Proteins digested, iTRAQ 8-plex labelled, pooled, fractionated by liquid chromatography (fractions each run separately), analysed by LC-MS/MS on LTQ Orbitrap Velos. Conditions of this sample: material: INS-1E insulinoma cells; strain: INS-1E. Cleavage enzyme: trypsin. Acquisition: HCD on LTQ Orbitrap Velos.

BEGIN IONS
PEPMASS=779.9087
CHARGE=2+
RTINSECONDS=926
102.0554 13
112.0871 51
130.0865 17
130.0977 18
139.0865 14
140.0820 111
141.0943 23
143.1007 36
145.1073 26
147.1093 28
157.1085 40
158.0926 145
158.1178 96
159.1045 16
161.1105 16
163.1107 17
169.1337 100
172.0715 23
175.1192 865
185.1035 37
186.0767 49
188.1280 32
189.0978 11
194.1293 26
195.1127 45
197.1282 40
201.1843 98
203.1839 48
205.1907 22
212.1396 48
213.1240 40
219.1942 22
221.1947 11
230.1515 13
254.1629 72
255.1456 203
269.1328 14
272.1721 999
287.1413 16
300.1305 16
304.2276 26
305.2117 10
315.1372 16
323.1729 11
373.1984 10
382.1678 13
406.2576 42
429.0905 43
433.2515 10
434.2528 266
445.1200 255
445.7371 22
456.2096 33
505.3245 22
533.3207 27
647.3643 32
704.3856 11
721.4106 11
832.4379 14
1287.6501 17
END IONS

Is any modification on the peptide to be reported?
Yes, list an iTRAQ 8-plex tag on the N-terminus.

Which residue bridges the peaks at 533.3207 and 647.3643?
Observed 114.0436, residue mass 114.0429, matched to asparagine (N).

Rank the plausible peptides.
[iTRAQ8plex]-EVNGQPVGSDPR - secure, 99%

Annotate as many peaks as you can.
{"102.0554": "E immonium", "112.0871": "R-NH3 immonium", "157.1085": "y1-H2O", "158.0926": "y1-NH3", "169.1337": "PV-CO internal", "172.0715": "NG internal", "175.1192": "y1", "197.1282": "PV internal", "254.1629": "y2-H2O", "255.1456": "y2-NH3", "272.1721": "y2", "300.1305": "NGQ internal", "305.2117": "cleaved tag", "406.2576": "a1", "434.2528": "b1", "456.2096": "y4-H2O", "505.3245": "a2", "533.3207": "b2", "647.3643": "b3", "704.3856": "b4", "832.4379": "b5", "1287.6501": "b10"}

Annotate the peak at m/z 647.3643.
Peak m/z 647.3643 -> b3: the first 3 residues (EVN), charge 1+.

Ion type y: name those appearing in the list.
y1 and y2.